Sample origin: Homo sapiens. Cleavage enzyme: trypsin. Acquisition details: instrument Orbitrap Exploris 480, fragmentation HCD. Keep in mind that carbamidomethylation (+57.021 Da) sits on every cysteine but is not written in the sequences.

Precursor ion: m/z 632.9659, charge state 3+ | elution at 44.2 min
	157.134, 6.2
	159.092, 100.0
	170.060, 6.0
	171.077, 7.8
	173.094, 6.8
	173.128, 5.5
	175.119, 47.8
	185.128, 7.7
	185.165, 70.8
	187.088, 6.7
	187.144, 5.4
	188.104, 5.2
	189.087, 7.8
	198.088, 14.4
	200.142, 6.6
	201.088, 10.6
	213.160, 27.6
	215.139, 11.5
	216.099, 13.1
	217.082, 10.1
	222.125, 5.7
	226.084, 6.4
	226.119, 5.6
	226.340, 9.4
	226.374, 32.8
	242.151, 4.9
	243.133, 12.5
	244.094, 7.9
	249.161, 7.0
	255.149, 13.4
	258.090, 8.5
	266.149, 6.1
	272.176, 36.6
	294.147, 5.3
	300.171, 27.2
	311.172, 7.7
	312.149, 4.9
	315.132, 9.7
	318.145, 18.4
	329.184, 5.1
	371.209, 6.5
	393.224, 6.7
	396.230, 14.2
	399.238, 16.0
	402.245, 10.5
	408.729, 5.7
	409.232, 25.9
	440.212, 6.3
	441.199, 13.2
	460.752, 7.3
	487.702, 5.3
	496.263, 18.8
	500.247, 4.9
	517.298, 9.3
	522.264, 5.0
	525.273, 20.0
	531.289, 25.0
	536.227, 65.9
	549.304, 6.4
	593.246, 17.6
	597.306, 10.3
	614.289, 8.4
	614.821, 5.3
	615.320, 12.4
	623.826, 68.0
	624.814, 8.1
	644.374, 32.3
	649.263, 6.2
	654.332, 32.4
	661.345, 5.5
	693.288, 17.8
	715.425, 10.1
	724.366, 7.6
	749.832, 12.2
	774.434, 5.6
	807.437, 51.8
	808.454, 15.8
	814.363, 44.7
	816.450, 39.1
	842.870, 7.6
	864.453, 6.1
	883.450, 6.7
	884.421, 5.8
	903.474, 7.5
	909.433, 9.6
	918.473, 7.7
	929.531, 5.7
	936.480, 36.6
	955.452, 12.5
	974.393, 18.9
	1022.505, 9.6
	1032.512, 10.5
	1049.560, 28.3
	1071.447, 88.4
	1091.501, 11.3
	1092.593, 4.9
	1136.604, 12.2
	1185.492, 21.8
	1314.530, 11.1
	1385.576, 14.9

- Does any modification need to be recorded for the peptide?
  No modifications to list.

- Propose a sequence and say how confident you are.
  VLWLAENPCCGTSPHR
Assignment confidence: high, 99%
Other possibilities: none

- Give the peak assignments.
  157.13: int LA-CO
159.09: imm. W
171.08: int TS-H2O
173.09: int AE-CO
175.12: y1
185.13: int LA
185.17: a2
189.09: int TS
201.09: int AE
213.16: b2
226.08: int EN-H2O
244.09: int EN
258.09: int PC
272.18: int LW-CO
300.17: int LW
315.13: int AEN
371.21: int WLA
399.24: b3
409.23: y3
487.70: y8^2
496.26: y4
500.25: int WLAE
536.23: y9^2
593.25: y10^2
597.31: y5
649.26: y11-NH3^2
654.33: y6
693.29: y12^2
749.83: y13^2
814.36: y7
842.87: y14^2
974.39: y8
1071.45: y9
1185.49: y10
1314.53: y11
1385.58: y12
Another precursor seems to contribute: QSLEYLEQVR/2 at m/z 632.83, with b2 216.10, b3 329.18, y3 402.25, y4 531.29, y5 644.37, y6 807.44, y7 936.48, y8 1049.56